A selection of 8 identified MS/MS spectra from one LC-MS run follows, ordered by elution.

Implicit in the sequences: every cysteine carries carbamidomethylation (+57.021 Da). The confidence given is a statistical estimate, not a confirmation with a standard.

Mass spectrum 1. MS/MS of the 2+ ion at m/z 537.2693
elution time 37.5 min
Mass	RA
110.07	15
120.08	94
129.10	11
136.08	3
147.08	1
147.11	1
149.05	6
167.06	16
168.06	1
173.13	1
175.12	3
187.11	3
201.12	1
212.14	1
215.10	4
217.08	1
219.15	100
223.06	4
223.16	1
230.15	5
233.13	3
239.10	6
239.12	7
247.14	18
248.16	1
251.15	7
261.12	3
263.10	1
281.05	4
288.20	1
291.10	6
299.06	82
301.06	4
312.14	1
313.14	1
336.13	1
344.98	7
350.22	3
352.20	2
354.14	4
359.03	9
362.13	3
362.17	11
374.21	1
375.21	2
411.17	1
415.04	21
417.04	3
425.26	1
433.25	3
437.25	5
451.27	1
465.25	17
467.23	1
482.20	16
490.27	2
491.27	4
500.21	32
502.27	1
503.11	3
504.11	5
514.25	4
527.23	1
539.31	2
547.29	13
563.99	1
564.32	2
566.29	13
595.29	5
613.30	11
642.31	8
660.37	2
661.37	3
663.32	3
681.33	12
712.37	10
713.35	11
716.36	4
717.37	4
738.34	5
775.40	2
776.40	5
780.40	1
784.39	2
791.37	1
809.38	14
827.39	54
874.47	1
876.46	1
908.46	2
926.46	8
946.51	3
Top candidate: FVDVIHTDGA
P(correct): 0.99
Mods: none
Molecular formula: C48H72N12O16
Taxon: Homo sapiens
Measured neutral mass: 1072.524 Da
Interpreted peaks: 147.08 is y2 | 500.21 is y5 | 613.30 is y6 | 712.37 is y7 | 827.39 is y8 | 926.46 is y9 | 247.14 is b2 | 362.17 is b3 | 482.20 is y5-H2O | 595.29 is y6-H2O | 809.38 is y8-H2O | 908.46 is y9-H2O | 219.15 is a2 | 187.11 is internal VD-CO | 215.10 is internal VD | 217.08 is internal TD | 223.16 is internal IH-CO | 239.12 is internal HT | 251.15 is internal IH | 336.13 is internal HTD-H2O | 350.22 is internal VIH | 352.20 is internal IHT | 354.14 is internal HTD | 451.27 is internal VIHT | 465.25 is internal DVIH | 467.23 is internal IHTD | 110.07 is Imm-H | 120.08 is Imm-F

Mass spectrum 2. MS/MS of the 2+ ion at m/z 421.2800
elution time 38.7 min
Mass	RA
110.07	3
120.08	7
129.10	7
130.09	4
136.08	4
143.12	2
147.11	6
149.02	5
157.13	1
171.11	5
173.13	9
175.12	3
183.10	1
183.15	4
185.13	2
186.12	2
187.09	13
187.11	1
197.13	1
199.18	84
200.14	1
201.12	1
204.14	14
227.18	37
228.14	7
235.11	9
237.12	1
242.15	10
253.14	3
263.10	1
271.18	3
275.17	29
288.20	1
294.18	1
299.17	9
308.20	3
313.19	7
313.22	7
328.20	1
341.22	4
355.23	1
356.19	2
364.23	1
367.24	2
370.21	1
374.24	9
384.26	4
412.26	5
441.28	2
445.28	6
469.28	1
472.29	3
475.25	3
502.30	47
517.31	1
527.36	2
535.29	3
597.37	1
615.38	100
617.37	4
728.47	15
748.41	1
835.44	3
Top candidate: LLLGAVAGK
P(correct): 0.99
Mods: none
Molecular formula: C39H72N10O10
Taxon: Homo sapiens
Measured neutral mass: 840.545 Da
Interpreted peaks: 147.11 is y1 | 204.14 is y2 | 275.17 is y3 | 374.24 is y4 | 445.28 is y5 | 502.30 is y6 | 615.38 is y7 | 308.20 is y7(2+) | 728.47 is y8 | 227.18 is b2 | 129.10 is y1-H2O | 130.09 is y1-NH3 | 186.12 is y2-H2O | 187.11 is y2-NH3 | 199.18 is a2 | 143.12 is internal LG-CO | 171.11 is internal LG | 228.14 is internal GAV | 242.15 is internal LGA | 299.17 is internal GAVA | 341.22 is internal LGAV | 355.23 is internal LLGA

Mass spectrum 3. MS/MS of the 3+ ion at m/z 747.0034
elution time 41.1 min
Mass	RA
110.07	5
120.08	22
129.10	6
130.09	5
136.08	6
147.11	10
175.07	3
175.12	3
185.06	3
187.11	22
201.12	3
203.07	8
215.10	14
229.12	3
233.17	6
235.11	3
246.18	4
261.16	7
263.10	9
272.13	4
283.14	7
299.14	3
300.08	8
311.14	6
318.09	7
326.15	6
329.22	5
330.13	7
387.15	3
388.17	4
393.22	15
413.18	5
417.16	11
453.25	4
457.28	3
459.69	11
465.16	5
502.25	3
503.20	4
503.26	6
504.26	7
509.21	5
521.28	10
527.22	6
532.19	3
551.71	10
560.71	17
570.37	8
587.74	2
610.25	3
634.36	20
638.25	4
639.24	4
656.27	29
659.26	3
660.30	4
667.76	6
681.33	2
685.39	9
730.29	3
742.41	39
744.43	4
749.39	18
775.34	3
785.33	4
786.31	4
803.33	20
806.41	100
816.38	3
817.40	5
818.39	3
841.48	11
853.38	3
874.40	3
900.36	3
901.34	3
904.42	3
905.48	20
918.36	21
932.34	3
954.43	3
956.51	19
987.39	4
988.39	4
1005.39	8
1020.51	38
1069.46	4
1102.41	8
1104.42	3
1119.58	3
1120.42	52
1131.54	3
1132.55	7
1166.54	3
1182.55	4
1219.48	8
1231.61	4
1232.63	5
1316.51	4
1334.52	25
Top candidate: STHSNEFDSDVDVGDLQM(+15.99)VK
P(correct): 0.99
Mods: oxidation on M18
Molecular formula: C92H143N25O38S
Taxon: Homo sapiens
Measured neutral mass: 2237.988 Da
Interpreted peaks: 147.11 is y1 | 246.18 is y2 | 393.22 is y3 | 521.28 is y4 | 634.36 is y5 | 749.39 is y6 | 806.41 is y7 | 905.48 is y8 | 453.25 is y8(2+) | 1020.51 is y9 | 1119.58 is y10 | 326.15 is b3 | 413.18 is b4 | 527.22 is b5 | 656.27 is b6 | 803.33 is b7 | 918.36 is b8 | 459.69 is b8(2+) | 1005.39 is b9 | 503.20 is b9(2+) | 1120.42 is b10 | 560.71 is b10(2+) | 1219.48 is b11 | 610.25 is b11(2+) | 1334.52 is b12 | 667.76 is b12(2+) | 129.10 is y1-H2O | 130.09 is y1-NH3 | 329.22 is y3-CH4SO | 457.28 is y4-CH4SO | 503.26 is y4-H2O | 570.37 is y5-CH4SO | 685.39 is y6-CH4SO | 742.41 is y7-CH4SO | 841.48 is y8-CH4SO | 956.51 is y9-CH4SO | 509.21 is b5-H2O | 639.24 is b6-NH3 | 785.33 is b7-H2O | 786.31 is b7-NH3 | 900.36 is b8-H2O | 901.34 is b8-NH3 | 987.39 is b9-H2O | 1102.41 is b10-H2O | 551.71 is b10-H2O(2+) | 1316.51 is b12-H2O | 659.26 is b12-NH3(2+) | 775.34 is a7 | 175.07 is internal DS-CO | 185.06 is internal DS-H2O | 187.11 is internal DV-CO | 201.12 is internal DL-CO | 203.07 is internal DS | 215.10 is internal DV | 229.12 is internal DL | 235.11 is internal FD-CO | 263.10 is internal FD | 272.13 is internal DVG | 300.08 is internal DSD-H2O | 318.09 is internal DSD | 330.13 is internal DVD | 387.15 is internal DVGD | 417.16 is internal DSDV | 465.16 is internal FDSD | 110.07 is Imm-H | 120.08 is Imm-F | 988.39 is b9-H2O 13C

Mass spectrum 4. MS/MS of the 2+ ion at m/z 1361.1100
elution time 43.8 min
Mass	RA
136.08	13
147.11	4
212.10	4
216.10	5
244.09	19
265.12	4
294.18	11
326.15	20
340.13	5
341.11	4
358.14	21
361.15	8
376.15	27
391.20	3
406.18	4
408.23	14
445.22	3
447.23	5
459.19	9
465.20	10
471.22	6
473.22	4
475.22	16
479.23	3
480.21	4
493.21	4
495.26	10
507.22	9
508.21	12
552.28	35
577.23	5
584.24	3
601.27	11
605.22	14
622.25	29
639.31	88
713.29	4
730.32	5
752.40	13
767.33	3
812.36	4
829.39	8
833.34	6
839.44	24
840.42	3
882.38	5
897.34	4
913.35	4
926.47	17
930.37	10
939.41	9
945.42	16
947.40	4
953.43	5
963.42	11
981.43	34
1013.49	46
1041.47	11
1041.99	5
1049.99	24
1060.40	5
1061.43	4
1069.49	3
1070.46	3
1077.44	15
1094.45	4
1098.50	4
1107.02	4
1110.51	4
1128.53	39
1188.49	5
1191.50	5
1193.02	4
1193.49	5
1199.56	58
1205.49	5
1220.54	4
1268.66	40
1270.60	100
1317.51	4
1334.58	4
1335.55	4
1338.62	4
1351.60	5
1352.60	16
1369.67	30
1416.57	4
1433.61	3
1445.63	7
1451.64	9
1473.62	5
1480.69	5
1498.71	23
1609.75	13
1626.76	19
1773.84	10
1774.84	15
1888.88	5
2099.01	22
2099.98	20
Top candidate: YTNENPNNFQEVAADSSSISGSNFK picked at isotope +1
P(correct): 0.90
Mods: none
Molecular formula: C115H170N32O45
Taxon: Homo sapiens
Measured neutral mass: 2720.205 Da (M+1 peak)
Interpreted peaks: 147.11 is y1 | 294.18 is y2 | 408.23 is y3 | 495.26 is y4 | 552.28 is y5 | 639.31 is y6 | 752.40 is y7 | 839.44 is y8 | 926.47 is y9 | 1013.49 is y10 | 1128.53 is y11 | 1199.56 is y12 | 1270.60 is y13 | 1369.67 is y14 | 1498.71 is y15 | 1626.76 is y16 | 1773.84 is y17 | 2099.01 is y20 | 1049.99 is y20(2+) | 1107.02 is y21(2+) | 265.12 is b2 | 508.21 is b4 | 622.25 is b5 | 833.34 is b7 | 947.40 is b8 | 1094.45 is b9 | 391.20 is y3-NH3 | 1110.51 is y11-H2O | 1480.69 is y15-H2O | 1609.75 is y16-NH3 | 1041.47 is y20-NH3(2+) | 1098.50 is y21-NH3(2+) | 361.15 is b3-H2O | 605.22 is b5-NH3 | 930.37 is b8-NH3 | 1077.44 is b9-NH3 | 1205.49 is b10-NH3 | 1433.61 is b12-NH3 | 480.21 is a4 | 1351.60 is p-H2O(2+) | 212.10 is internal NP | 216.10 is internal TN | 244.09 is internal NE | 326.15 is internal NPN | 340.13 is internal NEN-H2O | 358.14 is internal NEN | 459.19 is internal TNEN | 473.22 is internal PNNF | 601.27 is internal PNNFQ | 730.32 is internal PNNFQE | 136.08 is Imm-Y | 1774.84 is y17 13C

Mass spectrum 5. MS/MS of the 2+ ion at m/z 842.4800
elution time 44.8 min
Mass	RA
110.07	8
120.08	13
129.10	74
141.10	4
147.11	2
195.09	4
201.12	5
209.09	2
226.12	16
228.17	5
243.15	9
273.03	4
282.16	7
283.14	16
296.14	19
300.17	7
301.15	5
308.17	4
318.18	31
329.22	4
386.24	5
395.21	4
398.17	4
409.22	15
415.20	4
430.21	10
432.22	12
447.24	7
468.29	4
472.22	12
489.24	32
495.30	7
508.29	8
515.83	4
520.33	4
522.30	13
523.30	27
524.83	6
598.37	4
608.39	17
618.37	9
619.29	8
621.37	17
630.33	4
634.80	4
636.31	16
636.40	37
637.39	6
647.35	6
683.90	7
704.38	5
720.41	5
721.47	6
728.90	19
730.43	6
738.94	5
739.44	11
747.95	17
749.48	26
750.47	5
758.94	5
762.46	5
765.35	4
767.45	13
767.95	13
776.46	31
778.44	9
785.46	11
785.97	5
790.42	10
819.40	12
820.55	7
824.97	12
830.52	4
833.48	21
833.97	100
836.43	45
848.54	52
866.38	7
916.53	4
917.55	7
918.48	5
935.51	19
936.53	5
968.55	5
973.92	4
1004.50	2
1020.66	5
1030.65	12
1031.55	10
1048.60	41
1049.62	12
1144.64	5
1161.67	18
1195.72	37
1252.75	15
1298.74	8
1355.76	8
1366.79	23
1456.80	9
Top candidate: KVTGHILVSLFGNKGN
P(correct): 0.90
Mods: none
Molecular formula: C76H126N22O21
Taxon: Homo sapiens
Measured neutral mass: 1682.945 Da
Interpreted peaks: 318.18 is y3 | 432.22 is y4 | 489.24 is y5 | 636.31 is y6 | 836.43 is y8 | 935.51 is y9 | 1161.67 is y11 | 1355.76 is y13 | 1456.80 is y14 | 728.90 is y14(2+) | 778.44 is y15(2+) | 228.17 is b2 | 329.22 is b3 | 386.24 is b4 | 523.30 is b5 | 848.54 is b8 | 468.29 is b9(2+) | 524.83 is b10(2+) | 1195.72 is b11 | 598.37 is b11(2+) | 1252.75 is b12 | 1366.79 is b13 | 683.90 is b13(2+) | 747.95 is b14(2+) | 776.46 is b15(2+) | 300.17 is y3-H2O | 301.15 is y3-NH3 | 415.20 is y4-NH3 | 472.22 is y5-NH3 | 619.29 is y6-NH3 | 819.40 is y8-NH3 | 918.48 is y9-NH3 | 1031.55 is y10-NH3 | 1144.64 is y11-NH3 | 618.37 is b6-H2O | 830.52 is b8-H2O | 917.55 is b9-H2O | 1030.65 is b10-H2O | 515.83 is b10-H2O(2+) | 738.94 is b14-H2O(2+) | 739.44 is b14-NH3(2+) | 767.45 is b15-H2O(2+) | 767.95 is b15-NH3(2+) | 495.30 is a5 | 820.55 is a8 | 833.48 is p-H2O(2+) | 833.97 is p-NH3(2+) | 195.09 is internal GH | 201.12 is internal VT | 243.15 is internal NK | 296.14 is internal TGH | 308.17 is internal GHI | 395.21 is internal VTGH | 409.22 is internal TGHI | 447.24 is internal FGNK | 110.07 is Imm-H | 120.08 is Imm-F

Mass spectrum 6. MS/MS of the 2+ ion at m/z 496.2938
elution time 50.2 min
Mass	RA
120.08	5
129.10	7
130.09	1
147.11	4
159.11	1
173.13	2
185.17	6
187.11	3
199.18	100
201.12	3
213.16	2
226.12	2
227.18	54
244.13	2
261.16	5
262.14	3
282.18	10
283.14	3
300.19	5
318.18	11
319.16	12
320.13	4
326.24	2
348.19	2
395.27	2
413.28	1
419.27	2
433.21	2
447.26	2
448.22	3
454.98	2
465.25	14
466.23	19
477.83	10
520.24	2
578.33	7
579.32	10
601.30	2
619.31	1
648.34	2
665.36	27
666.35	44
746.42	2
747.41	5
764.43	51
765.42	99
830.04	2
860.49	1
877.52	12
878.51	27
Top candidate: ILVSLFGN(+0.98)K
P(correct): 0.90
Mods: deamidation on N8
Molecular formula: C47H78N10O13
Taxon: Homo sapiens
Measured neutral mass: 990.573 Da
Interpreted peaks: 147.11 is y1 | 262.14 is y2 | 319.16 is y3 | 466.23 is y4 | 579.32 is y5 | 666.35 is y6 | 765.42 is y7 | 878.51 is y8 | 227.18 is b2 | 326.24 is b3 | 413.28 is b4 | 129.10 is y1-H2O | 130.09 is y1-NH3 | 244.13 is y2-H2O | 448.22 is y4-H2O | 648.34 is y6-H2O | 747.41 is y7-H2O | 860.49 is y8-H2O | 395.27 is b4-H2O | 199.18 is a2 | 159.11 is internal VS-CO | 173.13 is internal SL-CO | 185.17 is internal LV-CO | 187.11 is internal VS | 201.12 is internal SL | 213.16 is internal LV | 282.18 is internal LVS-H2O | 300.19 is internal LVS | 320.13 is internal FGN(+0.98) | 348.19 is internal SLF | 433.21 is internal LFGN(+0.98) | 447.26 is internal VSLF | 120.08 is Imm-F

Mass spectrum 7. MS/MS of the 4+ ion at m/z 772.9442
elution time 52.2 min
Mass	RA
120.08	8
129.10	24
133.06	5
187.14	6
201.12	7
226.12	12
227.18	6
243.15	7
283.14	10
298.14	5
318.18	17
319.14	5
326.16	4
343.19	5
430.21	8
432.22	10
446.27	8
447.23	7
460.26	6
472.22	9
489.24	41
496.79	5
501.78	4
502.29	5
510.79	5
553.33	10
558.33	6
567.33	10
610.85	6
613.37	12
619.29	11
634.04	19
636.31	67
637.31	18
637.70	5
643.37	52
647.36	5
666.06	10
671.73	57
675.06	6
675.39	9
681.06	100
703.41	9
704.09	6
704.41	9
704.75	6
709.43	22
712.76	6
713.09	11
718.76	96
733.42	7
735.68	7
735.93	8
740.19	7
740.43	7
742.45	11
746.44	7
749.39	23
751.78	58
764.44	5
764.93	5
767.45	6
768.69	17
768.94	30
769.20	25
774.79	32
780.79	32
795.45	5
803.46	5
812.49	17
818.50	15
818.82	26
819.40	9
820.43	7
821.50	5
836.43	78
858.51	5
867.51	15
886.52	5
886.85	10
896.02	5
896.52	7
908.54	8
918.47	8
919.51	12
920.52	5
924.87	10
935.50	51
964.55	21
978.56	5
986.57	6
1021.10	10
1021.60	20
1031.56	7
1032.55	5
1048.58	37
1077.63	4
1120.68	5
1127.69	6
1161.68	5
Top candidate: WRYKVSVTLSGKKVTGHILVSLFGNKGN
P(correct): 0.99
Mods: none
Molecular formula: C142H230N40O37
Taxon: Homo sapiens
Measured neutral mass: 3087.748 Da
Interpreted peaks: 133.06 is y1 | 318.18 is y3 | 432.22 is y4 | 489.24 is y5 | 636.31 is y6 | 749.39 is y7 | 836.43 is y8 | 935.50 is y9 | 1048.58 is y10 | 1161.68 is y11 | 978.56 is y19(2+) | 343.19 is b2 | 733.42 is b5 | 460.26 is b7(2+) | 510.79 is b8(2+) | 567.33 is b9(2+) | 610.85 is b10(2+) | 703.41 is b12(2+) | 767.45 is b13(2+) | 867.51 is b15(2+) | 896.02 is b16(2+) | 964.55 is b17(2+) | 643.37 is b17(3+) | 1021.10 is b18(2+) | 681.06 is b18(3+) | 1077.63 is b19(2+) | 718.76 is b19(3+) | 751.78 is b20(3+) | 780.79 is b21(3+) | 818.50 is b22(3+) | 886.52 is b24(3+) | 472.22 is y5-NH3 | 619.29 is y6-NH3 | 819.40 is y8-NH3 | 918.47 is y9-NH3 | 1031.56 is y10-NH3 | 326.16 is b2-NH3 | 501.78 is b8-H2O(2+) | 558.33 is b9-H2O(2+) | 858.51 is b15-H2O(2+) | 768.69 is p-NH3(4+) | 201.12 is internal VT | 227.18 is internal IL | 243.15 is internal NK | 319.14 is internal FGN | 447.23 is internal FGNK | 120.08 is Imm-F | 502.29 is b8-H2O(2+) 13C | 768.94 is p-NH3(4+) 13C | 769.20 is p-NH3(4+) 13C2 | 886.85 is b24(3+) 13C | 896.52 is b16(2+) 13C | 1021.60 is b18(2+) 13C

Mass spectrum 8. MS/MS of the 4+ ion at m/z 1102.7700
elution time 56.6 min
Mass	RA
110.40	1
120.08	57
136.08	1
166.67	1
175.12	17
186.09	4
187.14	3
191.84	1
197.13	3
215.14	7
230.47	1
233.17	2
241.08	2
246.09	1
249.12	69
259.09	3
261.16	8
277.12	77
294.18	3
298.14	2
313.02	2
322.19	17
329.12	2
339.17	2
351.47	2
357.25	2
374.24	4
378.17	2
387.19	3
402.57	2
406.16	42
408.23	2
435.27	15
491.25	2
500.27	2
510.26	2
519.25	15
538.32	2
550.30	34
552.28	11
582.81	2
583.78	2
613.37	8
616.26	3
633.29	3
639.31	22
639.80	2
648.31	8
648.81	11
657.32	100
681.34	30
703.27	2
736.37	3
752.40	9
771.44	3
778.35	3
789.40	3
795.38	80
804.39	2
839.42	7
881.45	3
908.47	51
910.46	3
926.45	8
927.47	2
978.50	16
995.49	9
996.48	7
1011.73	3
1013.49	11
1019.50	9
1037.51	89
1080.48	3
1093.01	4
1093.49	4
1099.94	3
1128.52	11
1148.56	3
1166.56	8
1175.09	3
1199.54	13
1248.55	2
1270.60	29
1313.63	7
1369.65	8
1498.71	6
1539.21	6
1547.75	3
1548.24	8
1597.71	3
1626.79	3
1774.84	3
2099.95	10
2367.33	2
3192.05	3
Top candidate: (+42.01)-SQHQARIEIESFYEGEDFSETLTRAKFEELNMDLFR
P(correct): 0.90
Mods: acetylation on the N-terminus
Molecular formula: C194H291N51O65S
Taxon: Homo sapiens
Measured neutral mass: 4407.051 Da
Interpreted peaks: 175.12 is y1 | 322.19 is y2 | 435.27 is y3 | 550.30 is y4 | 681.34 is y5 | 795.38 is y6 | 908.47 is y7 | 1037.51 is y8 | 1166.56 is y9 | 583.78 is y9(2+) | 1313.63 is y10 | 657.32 is y10(2+) | 1548.24 is b26(2+) | 1019.50 is y8-H2O | 510.26 is y8-H2O(2+) | 648.31 is y10-H2O(2+) | 648.81 is y10-NH3(2+) | 241.08 is b2-NH3 | 187.14 is internal TL-CO | 197.13 is internal TL-H2O | 215.14 is internal TL | 233.17 is internal LF-CO | 246.09 is internal NM | 249.12 is internal FE-CO | 259.09 is internal EE | 261.16 is internal LF | 277.12 is internal FE | 406.16 is internal FEE | 519.25 is internal FEEL | 120.08 is Imm-F | 136.08 is Imm-Y

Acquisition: Sample organism: Homo sapiens. Ion dissociation was performed by HCD.